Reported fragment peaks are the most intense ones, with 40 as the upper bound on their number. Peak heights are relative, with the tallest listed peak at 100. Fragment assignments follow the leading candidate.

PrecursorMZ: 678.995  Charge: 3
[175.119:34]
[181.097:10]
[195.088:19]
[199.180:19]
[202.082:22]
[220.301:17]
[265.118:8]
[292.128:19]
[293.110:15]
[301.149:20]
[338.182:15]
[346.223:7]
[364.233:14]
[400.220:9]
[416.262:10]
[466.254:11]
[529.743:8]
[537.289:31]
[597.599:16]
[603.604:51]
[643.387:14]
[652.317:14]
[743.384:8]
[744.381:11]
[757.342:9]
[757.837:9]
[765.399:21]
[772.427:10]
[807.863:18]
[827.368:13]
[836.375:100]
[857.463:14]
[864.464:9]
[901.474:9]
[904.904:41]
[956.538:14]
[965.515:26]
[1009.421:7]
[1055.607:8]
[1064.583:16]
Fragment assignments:
175.119 y_1 +R
416.262 y_3 +IQ
643.387 y_5 +NI
772.427 y_6 +E
901.474 y_7 +E
757.342 y_13 2+
807.863 y_14 2+ +T
836.375 y_15 2+ +G
904.904 y_16 2+ +H
603.604 y_16 3+
364.233 b_3 +LIH
827.368 y_15-H2O 2+
346.223 b_3-H2O
199.180 a_2
195.088 internal HG
757.837 y_13 2+ M+1
Putative peptide: LIHGTSTSAEDEENIIQR and a sodium ion in place of a proton (+21.982 Da), position not fixed by the fragments (90%)
Organism: Saccharomyces cerevisiae

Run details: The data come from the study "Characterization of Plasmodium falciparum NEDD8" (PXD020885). This one is from Saccharomyces cerevisiae. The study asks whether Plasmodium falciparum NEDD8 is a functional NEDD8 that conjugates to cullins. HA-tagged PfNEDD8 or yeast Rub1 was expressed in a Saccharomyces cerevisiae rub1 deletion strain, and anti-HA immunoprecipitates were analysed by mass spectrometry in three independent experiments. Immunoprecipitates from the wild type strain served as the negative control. Sample details: strain: BY4741; material: anti-HA immunoprecipitate of cell lysate; genotype: rub1 deletion expressing HA-tagged yeast Rub1; treatment: anti-HA immunoprecipitation; medium: YPD; extract: in-gel tryptic digest. The proteins underwent trypsin digestion. Acquired on Q Exactive HF with HCD.